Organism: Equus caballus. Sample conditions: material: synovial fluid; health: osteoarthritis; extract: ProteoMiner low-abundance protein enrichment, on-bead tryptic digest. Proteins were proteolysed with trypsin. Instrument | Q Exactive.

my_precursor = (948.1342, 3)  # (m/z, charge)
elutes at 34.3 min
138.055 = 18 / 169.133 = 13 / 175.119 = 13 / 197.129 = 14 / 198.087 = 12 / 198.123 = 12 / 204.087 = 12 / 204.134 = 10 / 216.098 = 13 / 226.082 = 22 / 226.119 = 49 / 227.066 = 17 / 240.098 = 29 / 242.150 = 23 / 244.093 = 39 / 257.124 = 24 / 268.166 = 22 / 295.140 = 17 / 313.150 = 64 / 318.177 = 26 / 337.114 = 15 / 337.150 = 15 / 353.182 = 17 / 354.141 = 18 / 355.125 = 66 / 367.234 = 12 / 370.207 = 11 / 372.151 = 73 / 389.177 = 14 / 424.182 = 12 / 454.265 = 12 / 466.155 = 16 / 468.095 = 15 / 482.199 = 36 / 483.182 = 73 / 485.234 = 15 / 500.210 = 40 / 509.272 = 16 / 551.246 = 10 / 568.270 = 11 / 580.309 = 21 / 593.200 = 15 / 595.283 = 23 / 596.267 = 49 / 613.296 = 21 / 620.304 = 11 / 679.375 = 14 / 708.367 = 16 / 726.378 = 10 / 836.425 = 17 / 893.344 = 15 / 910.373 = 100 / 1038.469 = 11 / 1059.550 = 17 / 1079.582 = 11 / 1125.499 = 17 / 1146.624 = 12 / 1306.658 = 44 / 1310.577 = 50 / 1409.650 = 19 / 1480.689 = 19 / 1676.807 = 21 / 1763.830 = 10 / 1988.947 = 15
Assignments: 204.134 y2 +GK; 318.177 y3 +N; 596.267 y5 +YD; 910.373 y8 +PGC(cam); 1038.469 y9 +K; 1125.499 y10 +S; 1310.577 y12 +GQ; 1409.650 y13 +V; 1480.689 y14 +A; 1676.807 y16 +PV; 1763.830 y17 +S; 1988.947 y19 +PQ; 244.093 b2 +QD; 372.151 b3 +Q; 500.210 b4 +Q; 613.296 b5 +I; 726.378 b6 +I; 893.344 y8-NH3; 226.082 b2-H2O; 227.066 b2-NH3; 354.141 b3-H2O; 355.125 b3-NH3; 482.199 b4-H2O; 483.182 b4-NH3; 595.283 b5-H2O; 708.367 b6-H2O; 836.425 b7-H2O; 216.098 a2; 169.133 internal-PV-CO; 197.129 internal-PV; 198.123 internal-QP-CO; 226.119 internal-QP; 242.150 internal-QI; 257.124 internal-QQ; 268.166 internal-PVA; 295.140 internal-PQS-H2O; 313.150 internal-PQS; 367.234 internal-PVAV; 370.207 internal-QQI; 485.234 internal-DQQI; 509.272 internal-PQSPV; 580.309 internal-PQSPVA; 593.200 internal-PGC(cam)YD
Hits:
  QDQQIIQPQSPVAVGQSKPGC(cam)YDNGK (99%)
Modified residues: carbamidomethylation on C21
Calculated mass: 2841.3716 Da
Error: +3.2 ppm
Share of listed intensity explained: 78%
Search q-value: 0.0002
Protein match: Fibronectin (FN1, Q28377)
Position in protein: 32-57
Organism: Equus caballus